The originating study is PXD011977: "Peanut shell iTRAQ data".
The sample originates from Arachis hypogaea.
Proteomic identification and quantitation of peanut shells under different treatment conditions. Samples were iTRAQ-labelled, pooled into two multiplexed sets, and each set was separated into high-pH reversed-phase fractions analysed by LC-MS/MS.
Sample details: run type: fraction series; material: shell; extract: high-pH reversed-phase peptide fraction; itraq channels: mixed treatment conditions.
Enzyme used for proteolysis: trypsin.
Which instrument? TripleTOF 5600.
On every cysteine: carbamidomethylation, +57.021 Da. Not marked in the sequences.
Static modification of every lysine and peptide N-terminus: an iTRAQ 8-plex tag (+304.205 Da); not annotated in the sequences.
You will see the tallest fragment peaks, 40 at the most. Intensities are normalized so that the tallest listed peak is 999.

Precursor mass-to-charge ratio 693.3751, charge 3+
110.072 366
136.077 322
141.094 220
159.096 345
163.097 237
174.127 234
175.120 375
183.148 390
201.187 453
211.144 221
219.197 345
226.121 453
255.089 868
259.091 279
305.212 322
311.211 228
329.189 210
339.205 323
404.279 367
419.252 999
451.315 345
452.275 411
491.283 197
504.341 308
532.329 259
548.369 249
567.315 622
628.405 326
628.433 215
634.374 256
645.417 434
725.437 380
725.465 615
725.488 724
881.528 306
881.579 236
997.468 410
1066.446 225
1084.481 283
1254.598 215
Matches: {"FDWDESIGVPGAIIVR": "almost certain, 99%"}
Modified residues: only the fixed ones
Elemental formula: C89[13C]7H148N23[15N]O27
Cleavages seen: 8 of 15
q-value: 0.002
Stretches of unproven order: W3-E5, I7-G8, G11-V15
Peak assignments:
110.072 366 none
136.077 322 none
141.094 220 none
159.096 345 none
163.097 237 none
174.127 234 none
175.120 375 y1
183.148 390 none
201.187 453 none
211.144 221 none
219.197 345 none
226.121 453 PGA internal
255.089 868 none
259.091 279 none
305.212 322 cleaved tag
311.211 228 none
329.189 210 none
339.205 323 PGAI internal
404.279 367 none
419.252 999 none
451.315 345 none
452.275 411 b1
491.283 197 none
504.341 308 none
532.329 259 y11-H2O²⁺
548.369 249 none
567.315 622 b2
628.405 326 y6
628.433 215 none
634.374 256 none
645.417 434 none
725.437 380 none
725.465 615 y7
725.488 724 none
881.528 306 none
881.579 236 none
997.468 410 b5
1066.446 225 none
1084.481 283 b6
1254.598 215 b8